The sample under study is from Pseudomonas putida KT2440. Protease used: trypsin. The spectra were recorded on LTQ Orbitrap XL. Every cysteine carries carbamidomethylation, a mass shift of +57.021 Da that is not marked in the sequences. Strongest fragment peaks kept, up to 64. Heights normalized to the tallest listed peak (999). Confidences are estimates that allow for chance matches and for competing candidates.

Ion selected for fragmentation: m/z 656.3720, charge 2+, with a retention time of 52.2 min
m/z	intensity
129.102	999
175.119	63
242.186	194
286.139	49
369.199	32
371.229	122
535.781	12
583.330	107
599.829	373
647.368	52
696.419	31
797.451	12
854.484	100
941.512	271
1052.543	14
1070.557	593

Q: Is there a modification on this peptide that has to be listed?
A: No, none to report.

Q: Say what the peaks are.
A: y10 = 1070.557 | y11^2+ = 599.829 | y9 = 941.512 | b2 = 242.186 | b3 = 371.229 | y5 = 583.330 | y8 = 854.484 | y1 = 175.119 | p-H2O^2+ = 647.368 | y3 = 369.199 | y6 = 696.419 | y10-H2O = 1052.543 | y10^2+ = 535.781

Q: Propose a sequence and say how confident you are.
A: IKESGTITLGHR [0.99]

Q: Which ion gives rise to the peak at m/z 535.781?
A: That's y10^2+ at m/z 535.781, in other words the last 10 residues (ESGTITLGHR), charge 2+.